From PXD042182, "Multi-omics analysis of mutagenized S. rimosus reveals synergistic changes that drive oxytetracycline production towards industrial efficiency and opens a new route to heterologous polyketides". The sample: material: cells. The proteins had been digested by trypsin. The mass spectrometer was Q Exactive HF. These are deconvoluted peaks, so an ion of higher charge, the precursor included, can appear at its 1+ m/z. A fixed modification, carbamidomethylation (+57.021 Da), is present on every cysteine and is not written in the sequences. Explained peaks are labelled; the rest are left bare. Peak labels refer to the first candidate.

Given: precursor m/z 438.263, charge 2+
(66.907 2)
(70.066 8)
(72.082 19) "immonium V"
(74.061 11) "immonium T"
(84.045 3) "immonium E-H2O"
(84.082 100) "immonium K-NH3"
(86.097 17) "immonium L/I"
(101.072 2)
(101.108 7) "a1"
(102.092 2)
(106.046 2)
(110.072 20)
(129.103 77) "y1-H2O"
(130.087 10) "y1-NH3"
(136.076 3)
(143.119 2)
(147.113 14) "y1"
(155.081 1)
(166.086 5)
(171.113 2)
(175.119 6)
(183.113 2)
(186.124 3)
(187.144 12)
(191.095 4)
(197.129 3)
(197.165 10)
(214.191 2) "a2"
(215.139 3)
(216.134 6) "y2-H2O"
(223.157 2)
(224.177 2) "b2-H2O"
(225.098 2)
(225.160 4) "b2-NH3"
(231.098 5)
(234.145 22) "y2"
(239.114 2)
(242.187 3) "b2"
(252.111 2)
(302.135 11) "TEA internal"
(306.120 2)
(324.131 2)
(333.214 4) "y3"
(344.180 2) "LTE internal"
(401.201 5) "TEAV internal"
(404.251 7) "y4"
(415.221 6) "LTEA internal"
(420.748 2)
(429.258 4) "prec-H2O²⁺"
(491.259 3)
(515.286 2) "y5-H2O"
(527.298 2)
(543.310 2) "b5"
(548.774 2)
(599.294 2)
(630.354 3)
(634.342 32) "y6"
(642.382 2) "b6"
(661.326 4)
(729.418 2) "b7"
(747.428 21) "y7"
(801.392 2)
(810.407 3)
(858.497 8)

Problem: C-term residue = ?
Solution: K, that is, lysine.

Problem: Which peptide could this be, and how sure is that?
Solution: KLTEAVSK, probability 99%

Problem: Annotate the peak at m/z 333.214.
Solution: At m/z 333.214: y3, corresponding to the last 3 residues (VSK), charge 1+.

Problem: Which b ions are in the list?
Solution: b2, b5, b6 and b7.

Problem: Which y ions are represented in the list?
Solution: y1, y2, y3, y4, y6 and y7.